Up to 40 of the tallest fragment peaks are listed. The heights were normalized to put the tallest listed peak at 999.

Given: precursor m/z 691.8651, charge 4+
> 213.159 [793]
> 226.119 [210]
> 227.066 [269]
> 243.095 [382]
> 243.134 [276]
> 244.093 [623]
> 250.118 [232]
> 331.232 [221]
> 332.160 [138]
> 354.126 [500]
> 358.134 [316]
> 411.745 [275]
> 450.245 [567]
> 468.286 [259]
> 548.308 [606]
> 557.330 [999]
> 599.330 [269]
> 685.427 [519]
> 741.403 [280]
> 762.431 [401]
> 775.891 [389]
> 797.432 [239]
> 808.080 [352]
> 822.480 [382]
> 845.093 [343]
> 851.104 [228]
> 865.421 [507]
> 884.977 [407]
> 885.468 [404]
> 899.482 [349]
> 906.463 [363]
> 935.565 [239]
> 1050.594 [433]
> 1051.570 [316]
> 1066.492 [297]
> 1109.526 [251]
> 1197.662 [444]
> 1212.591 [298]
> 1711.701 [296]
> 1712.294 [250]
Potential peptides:
#1 VLETGFYK(+58.01)TADGQVFDLHKPEAIK, very weak
Neutral mass: 2763.431 Da
Peaks accounted for: 557.330 [y(5)] | 213.159 [b(2)] | 244.093 [internal ADG] | 685.427 [y(6)] | 1197.662 [y(10)] | 1050.594 [y(9)] | 822.480 [y(7)] | 741.403 [y(13)^2+] | 411.745 [y(7)^2+] | 599.330 [y(10)^2+] | 468.286 [y(8)^2+] | 935.565 [y(8)] | 331.232 [y(3)]

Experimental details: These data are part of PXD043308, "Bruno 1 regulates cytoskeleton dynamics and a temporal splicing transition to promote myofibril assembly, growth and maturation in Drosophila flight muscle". The biological material was derived from Drosophila melanogaster. Sample details: material: flight muscle. The proteins had been digested by trypsin. Measured on Q Exactive HF (HCD).